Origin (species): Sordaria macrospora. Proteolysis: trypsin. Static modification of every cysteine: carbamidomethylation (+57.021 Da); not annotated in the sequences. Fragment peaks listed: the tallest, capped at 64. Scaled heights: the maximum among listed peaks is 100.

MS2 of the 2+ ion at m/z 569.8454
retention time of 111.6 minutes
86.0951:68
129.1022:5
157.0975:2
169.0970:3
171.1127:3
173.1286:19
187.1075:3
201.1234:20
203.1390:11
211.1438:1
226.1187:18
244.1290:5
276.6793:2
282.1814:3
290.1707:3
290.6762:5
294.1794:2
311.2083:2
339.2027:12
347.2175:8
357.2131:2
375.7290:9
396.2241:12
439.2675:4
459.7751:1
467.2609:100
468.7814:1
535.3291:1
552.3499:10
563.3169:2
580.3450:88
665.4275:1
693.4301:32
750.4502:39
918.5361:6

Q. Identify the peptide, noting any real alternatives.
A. APGLGAIIDALK, 0.85

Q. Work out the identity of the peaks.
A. [(86.0951, "L/I immonium"), (129.1022, "y1-18"), (169.0970, "b2"), (171.1127, "internal-GL"), (226.1187, "b3"), (311.2083, "a4"), (339.2027, "b4"), (396.2241, "b5"), (439.2675, "a6"), (467.2609, "b6"), (552.3499, "a7"), (580.3450, "b7"), (693.4301, "b8")]

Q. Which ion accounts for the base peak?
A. The peak at m/z 467.2609 is the ion b6, which here means the first 6 residues (APGLGA), charge 1+.

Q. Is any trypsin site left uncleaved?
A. Missed cleavages: none.

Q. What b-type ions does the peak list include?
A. b2, b3, b4, b5, b6, b7 and b8.